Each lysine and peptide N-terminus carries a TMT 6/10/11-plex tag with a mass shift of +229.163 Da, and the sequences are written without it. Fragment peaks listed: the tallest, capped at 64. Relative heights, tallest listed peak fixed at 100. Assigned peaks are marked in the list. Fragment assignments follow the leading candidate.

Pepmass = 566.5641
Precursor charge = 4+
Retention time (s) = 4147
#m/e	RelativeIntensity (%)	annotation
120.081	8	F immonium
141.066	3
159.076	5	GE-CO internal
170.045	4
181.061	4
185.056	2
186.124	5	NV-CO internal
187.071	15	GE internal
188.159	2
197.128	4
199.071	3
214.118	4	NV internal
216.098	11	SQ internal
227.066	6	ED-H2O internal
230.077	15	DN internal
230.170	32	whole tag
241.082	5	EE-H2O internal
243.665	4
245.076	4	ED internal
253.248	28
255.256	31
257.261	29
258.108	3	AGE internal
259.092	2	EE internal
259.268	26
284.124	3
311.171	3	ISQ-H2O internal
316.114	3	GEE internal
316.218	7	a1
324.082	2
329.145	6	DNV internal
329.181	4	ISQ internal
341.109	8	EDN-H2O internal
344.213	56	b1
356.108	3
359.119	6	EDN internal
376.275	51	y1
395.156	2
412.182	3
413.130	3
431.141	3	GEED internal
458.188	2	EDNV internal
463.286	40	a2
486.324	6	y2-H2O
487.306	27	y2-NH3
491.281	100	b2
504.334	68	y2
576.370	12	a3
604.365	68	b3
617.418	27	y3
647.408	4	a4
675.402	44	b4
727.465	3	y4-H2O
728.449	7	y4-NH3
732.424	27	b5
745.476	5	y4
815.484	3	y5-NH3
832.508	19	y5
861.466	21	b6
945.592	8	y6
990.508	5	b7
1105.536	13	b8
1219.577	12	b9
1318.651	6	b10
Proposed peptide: NFLAGEEDNVISQIQK, probability 99%
Modifications: only the fixed ones | Molecular formula: C94[13C]8H165N23[15N]2O32 | Calculated mass: 2262.2262 Da | Intensity explained: 83% | Bonds covered: 15 of 15 | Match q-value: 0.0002 | Order not fixed by the main ion series: none

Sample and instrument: Biological source: Lathyrus oleraceus subsp. oleraceus. Sample details: material: seed protein isolate. Peptides were produced with trypsin as the protease. What were the spectra measured on? Q Exactive.